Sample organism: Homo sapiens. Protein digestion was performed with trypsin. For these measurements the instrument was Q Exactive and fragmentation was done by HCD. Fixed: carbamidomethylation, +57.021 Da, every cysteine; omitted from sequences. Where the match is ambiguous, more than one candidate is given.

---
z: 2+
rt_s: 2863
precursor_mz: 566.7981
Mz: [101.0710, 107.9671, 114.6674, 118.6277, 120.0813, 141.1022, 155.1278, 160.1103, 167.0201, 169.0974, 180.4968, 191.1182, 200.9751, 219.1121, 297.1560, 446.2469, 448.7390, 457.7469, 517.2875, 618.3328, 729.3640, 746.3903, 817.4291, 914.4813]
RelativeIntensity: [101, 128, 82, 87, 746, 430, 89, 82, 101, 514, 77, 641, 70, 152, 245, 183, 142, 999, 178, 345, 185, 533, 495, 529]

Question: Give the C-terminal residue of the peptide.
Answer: K, lysine.

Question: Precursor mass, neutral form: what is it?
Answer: Mass (neutral) 1131.582 Da, computed as (m/z − 1.00728) × 2.

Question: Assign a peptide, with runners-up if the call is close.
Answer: AFPAQTASGFK[Label:13C(6)15N(2)]
Conf.: 99%

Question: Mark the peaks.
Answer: imm(Q) 101.0710, imm(F) 120.0813, internal PA-CO 141.1022, y1 155.1278, internal PA 169.0974, a2 191.1182, b2 219.1121, internal PAQ 297.1560, y4 446.2469, y9-H2O^2 448.7390, y9^2 457.7469, y5 517.2875, y6 618.3328, y7-NH3 729.3640, y7 746.3903, y8 817.4291, y9 914.4813